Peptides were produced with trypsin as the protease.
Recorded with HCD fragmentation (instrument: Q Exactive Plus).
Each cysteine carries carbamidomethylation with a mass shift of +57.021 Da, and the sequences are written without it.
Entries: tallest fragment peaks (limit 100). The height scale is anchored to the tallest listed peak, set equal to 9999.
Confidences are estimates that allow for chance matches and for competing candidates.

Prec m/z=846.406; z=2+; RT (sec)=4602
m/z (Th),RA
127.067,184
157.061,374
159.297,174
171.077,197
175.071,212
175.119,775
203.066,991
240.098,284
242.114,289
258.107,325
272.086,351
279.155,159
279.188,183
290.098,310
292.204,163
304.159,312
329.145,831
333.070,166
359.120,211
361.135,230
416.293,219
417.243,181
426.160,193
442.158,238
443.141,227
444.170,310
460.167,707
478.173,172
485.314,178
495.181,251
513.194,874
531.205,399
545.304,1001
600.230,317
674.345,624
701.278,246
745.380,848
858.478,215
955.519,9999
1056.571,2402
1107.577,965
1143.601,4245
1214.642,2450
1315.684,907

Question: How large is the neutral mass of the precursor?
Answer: The neutral mass is 1690.797 Da, from (m/z − 1.00728) × 2.

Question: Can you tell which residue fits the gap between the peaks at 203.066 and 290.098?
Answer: The distance between the peaks is 87.032, which fits the residue mass of serine (S), 87.032.

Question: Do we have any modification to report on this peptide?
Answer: None to report.

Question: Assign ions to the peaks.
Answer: y1 at 175.119; y2 at 304.159; y3 at 417.243; y4 at 545.304; y5 at 674.345; y6 at 745.380; y7 at 858.478; y8 at 955.519; y9 at 1056.571; y10 at 1143.601; y11 at 1214.642; y12 at 1315.684; b2 at 203.066; b3 at 290.098; b5 at 478.173; b3-18 at 272.086; b4-18 at 359.120; b5-18 at 460.167; b6-18 at 531.205; a2 at 175.071; int EQ-18 at 240.098; int EQ at 258.107; int AEQ at 329.145

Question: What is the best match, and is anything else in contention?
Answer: SDSSTASTPIAEQIER
Estimated confidence: very high, 99%
Competing matches: nothing close

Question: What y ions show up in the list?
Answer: y1, y2, y3, y4, y5, y6, y7, y8, y9, y10, y11 and y12.

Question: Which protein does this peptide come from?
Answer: Drebrin (Dbn1, Q9QXS6), residues 387 to 402.